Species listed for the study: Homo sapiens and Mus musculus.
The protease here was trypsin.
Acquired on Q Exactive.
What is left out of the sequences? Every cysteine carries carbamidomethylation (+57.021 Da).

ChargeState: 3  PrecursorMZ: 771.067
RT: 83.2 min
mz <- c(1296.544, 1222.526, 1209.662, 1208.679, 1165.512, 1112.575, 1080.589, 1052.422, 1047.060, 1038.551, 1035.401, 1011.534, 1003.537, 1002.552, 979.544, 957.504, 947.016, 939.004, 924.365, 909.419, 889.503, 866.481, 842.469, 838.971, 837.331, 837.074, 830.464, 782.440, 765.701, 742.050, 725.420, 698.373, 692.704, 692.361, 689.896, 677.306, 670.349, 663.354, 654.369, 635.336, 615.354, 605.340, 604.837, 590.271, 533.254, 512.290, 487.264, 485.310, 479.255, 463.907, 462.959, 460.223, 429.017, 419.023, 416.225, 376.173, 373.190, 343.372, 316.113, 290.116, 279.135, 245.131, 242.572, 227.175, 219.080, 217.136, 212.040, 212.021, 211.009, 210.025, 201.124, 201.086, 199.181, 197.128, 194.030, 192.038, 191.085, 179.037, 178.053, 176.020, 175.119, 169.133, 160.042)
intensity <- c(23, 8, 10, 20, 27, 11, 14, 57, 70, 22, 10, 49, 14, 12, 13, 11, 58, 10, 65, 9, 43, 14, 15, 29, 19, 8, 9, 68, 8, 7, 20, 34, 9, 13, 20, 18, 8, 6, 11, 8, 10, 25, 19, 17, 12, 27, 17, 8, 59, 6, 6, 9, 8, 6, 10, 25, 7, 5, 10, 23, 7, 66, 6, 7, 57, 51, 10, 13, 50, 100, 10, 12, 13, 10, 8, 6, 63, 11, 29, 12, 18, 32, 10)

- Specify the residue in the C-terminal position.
  Residue: arginine (R).

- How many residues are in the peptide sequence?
  The peptide is 22 residues long.

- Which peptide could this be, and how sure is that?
  SMAEDTINAAVKTHNLKAGPSR
Match confidence: firm, 99%

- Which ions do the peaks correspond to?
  {"1047.060": "y20(2+)", "782.440": "y15(2+)", "191.085": "a2", "947.016": "y18(2+)", "219.080": "b2", "1011.534": "y19(2+)", "889.503": "y17(2+)", "698.373": "y20(3+)", "838.971": "y16(2+)", "605.340": "y11(2+) iso1", "290.116": "b3", "1038.551": "y20-17(2+)", "689.896": "y13(2+)", "725.420": "y14(2+)", "1208.679": "y11", "604.837": "y11(2+)", "175.119": "y1", "487.264": "y5", "842.469": "y8", "1080.589": "y10", "979.544": "y9", "1112.575": "y21(2+)", "654.369": "y12(2+)", "416.225": "y4", "316.113": "internal AED", "615.354": "y6", "830.464": "y16-17(2+)", "742.050": "y21(3+)"}
Likely co-fragmented peptide: LMMLQSCSGPTCR/2 at m/z 770.84, with b2 245.131, b3 376.173, y5 590.271, y6 677.306, y7 837.331, y8 924.365, y9 1052.422, y10 1165.512, y11 1296.544